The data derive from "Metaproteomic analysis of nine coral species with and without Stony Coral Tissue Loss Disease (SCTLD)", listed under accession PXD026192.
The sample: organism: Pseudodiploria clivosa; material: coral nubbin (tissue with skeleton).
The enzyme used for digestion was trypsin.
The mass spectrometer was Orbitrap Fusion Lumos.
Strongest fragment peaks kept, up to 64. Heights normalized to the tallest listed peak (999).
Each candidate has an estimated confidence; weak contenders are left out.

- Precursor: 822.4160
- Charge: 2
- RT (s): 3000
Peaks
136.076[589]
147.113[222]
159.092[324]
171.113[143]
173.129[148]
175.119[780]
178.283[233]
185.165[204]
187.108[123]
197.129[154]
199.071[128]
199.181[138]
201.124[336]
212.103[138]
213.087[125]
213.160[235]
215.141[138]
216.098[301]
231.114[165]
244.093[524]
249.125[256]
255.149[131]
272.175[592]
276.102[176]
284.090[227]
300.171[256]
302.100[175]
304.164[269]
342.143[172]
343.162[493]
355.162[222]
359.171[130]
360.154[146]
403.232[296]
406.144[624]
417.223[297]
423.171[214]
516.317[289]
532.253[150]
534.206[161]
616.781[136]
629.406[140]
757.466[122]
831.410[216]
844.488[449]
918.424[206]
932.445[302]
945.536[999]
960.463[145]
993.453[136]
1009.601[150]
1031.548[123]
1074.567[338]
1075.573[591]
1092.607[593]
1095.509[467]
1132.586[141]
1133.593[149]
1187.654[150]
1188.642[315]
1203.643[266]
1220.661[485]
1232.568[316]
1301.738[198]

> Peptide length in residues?
13 amino acid residues.

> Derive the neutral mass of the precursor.
A neutral mass of 1642.817 Da follows from (m/z − 1.00728) × 2.

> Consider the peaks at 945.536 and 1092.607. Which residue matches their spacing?
Taking the difference yields 147.071, in agreement with phenylalanine (F), residue mass 147.068.

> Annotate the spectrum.
y1 +R 175.119
y2 +E 304.164
y3 +V 403.232
y4 +L 516.317
y5 +I 629.406
y6 +Q 757.466
y7 +S 844.488
y8 +T 945.536
y9 +F 1092.607
y10 +Q 1220.661
y9-17 1075.573
y10-17 1203.643
b3-64 360.154
b3-18 406.144
b4-18 534.206
a2 249.125
internal FM(+15.99)Q 423.171

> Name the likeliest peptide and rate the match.
EFM(+15.99)QFTSQILVER - 0.90

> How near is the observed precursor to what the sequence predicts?
Since the calculated m/z is 822.4085, the error works out to +9.1 ppm.

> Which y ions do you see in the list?
y1, y2, y3, y4, y5, y6, y7, y8, y9 and y10.

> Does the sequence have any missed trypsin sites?
No site was missed.

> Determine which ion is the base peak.
The peak at m/z 945.536 belongs to y8, i.e. the last 8 residues (TSQILVER), charge 1+.